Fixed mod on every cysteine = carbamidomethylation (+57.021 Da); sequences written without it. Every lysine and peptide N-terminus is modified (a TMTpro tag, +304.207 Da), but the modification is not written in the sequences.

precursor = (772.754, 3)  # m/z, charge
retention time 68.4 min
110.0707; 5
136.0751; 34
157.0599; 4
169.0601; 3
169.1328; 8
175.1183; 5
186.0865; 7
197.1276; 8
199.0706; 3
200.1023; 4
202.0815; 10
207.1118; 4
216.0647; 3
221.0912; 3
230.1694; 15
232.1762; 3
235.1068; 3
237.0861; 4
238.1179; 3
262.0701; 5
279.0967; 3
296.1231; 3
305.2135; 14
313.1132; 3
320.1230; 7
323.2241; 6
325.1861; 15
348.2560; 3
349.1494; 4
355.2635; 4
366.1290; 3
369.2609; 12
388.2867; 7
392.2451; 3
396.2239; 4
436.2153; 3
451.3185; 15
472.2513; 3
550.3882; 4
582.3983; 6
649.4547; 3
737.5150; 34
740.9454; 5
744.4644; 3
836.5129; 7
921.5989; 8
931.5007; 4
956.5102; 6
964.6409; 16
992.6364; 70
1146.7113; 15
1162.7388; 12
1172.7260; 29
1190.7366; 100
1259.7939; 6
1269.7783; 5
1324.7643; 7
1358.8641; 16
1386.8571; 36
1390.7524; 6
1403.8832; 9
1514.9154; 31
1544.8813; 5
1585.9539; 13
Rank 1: KPSAPTPVQAYGQSNY
Probability: 99%
Modified residues: only the fixed ones
Formula: C92[13C]14H164N22[15N]4O31
Calculated monoisotopic mass: 2315.2407 Da
Share of listed intensity explained: 73%
Cleavages seen: 8 of 15
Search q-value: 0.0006
Protein: Tensin-3 (Tns3, Q5SSZ5)
Taxon: Mus musculus
Cleavage: one end was not made by the enzyme
Fragment annotation:
136.08 imm. Y
169.13 internal PV-CO
186.09 internal GQ
197.13 internal PV
200.10 internal QA
202.08 internal SN
207.11 internal AY-CO
221.09 internal YG
235.11 internal AY
279.10 y2-NH3
296.12 y2
305.21 whole tag
325.19 internal PVQ
349.15 internal YGQ
366.13 y3-NH3
369.26 b1++
396.22 internal PVQA
737.52 b1
921.60 b3
964.64 a4
992.64 b4
1162.74 a6
1172.73 b6-H2O
1190.74 b6
1269.78 b7-H2O
1358.86 a8
1386.86 b8
1514.92 b9
1585.95 b10

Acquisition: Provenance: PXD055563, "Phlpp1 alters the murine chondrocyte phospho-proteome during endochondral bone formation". The sample derives from Mus musculus. Experimental condition: material: chondrocytes; extract: total protein (unenriched); fraction: 12. Proteins were digested with trypsin. The experiment used Orbitrap Fusion Lumos as its mass spectrometer.